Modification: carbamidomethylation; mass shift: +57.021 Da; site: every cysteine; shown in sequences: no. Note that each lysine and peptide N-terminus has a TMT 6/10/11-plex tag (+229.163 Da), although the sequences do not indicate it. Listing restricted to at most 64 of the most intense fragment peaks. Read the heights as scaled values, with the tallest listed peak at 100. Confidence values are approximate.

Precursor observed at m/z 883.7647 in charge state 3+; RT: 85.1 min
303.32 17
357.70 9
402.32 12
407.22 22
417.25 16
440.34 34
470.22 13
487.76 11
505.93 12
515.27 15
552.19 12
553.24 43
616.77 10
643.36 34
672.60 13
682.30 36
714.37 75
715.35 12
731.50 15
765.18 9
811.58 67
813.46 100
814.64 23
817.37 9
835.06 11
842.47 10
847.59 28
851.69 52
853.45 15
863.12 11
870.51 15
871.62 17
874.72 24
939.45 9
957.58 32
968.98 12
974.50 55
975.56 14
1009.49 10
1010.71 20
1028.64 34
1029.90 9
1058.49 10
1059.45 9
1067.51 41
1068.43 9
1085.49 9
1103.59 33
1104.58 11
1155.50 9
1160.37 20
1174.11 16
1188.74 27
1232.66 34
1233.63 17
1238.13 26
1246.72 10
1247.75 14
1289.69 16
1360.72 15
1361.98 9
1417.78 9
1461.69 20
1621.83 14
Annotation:
440.34  y3
553.24  y4
682.30  y5
974.50  y7
1103.59  y8
1232.66  y9
616.77  y9 2+
1360.72  y10
1461.69  y11
731.50  y11 2+
1621.83  y12
1160.37  y20 2+
402.32  b2
515.27  b3
643.36  b4
714.37  b5
813.46  b6
870.51  b7
957.58  b8
1028.64  b9
1188.74  b10
1289.69  b11
1417.78  b12
1174.11  b19 2+
1238.13  b20 2+
1085.49  y8-H2O
853.45  b7-NH3
1010.71  b9-H2O
765.18  b13-H2O 2+
303.32  y2 or a1
811.58  y6 or y12 2+
715.35  b5 13C
814.64  b6 13C
975.56  y7 13C
1104.58  y8 13C
1233.63  y9 13C
Best candidate: TALQAVGSACTQEEYEELHQR (very strong, 99%)
Molecular formula: C108[13C]4H178N31[15N]O40S; Theoretical neutral mass: 2648.2703 Da; Error: +0.7 ppm; Share of listed intensity explained: 69%; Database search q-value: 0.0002; Protein: Uncharacterized protein (PAPYR_306, A0ABQ8UX58); Position in protein: 153-173; Protein's organism: Paratrimastix pyriformis; Stretches of unproven order: Y15-E16

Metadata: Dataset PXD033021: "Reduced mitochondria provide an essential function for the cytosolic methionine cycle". The sample originates from Paratrimastix pyriformis. Enzyme: trypsin. For these measurements the instrument was Orbitrap Fusion and fragmentation was done by CID. Expect fragment mass errors of up to 0.5 m/z.